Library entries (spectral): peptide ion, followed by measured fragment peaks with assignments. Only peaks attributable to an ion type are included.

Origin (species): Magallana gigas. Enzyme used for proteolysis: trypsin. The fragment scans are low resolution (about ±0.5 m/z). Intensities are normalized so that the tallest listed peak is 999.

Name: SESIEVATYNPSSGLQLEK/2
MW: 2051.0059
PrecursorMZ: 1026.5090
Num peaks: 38
517.38 44 y4
528.21 52 b5-H2O
617.36 31 a6
627.34 60 b6-H2O
645.31 55 b6
687.44 67 y6
698.37 57 b7-H2O
716.35 43 b7
774.46 108 y7
799.42 88 b8-H2O
817.44 70 b8
861.53 58 y8
958.54 822 y9
959.53 175 y9 isotope
962.42 315 b9-H2O
963.38 96 b9-H2O isotope
980.45 160 b9
981.37 57 b9 isotope
1054.46 43 y10-H2O
1066.51 31 a10
1072.54 999 y10
1073.54 296 y10 isotope
1076.49 111 b10-H2O
1094.50 145 b10
1095.49 37 b10 isotope
1235.61 385 y11
1236.60 131 y11 isotope
1336.68 497 y12
1337.65 155 y12 isotope
1389.71 70 y13-H2O
1407.68 415 y13
1408.71 138 y13 isotope
1488.79 31 y14-H2O
1506.78 118 y14
1535.74 35 b15
1635.84 48 y15
1663.77 45 b16
1776.93 53 b17
Conf.: very high, 99%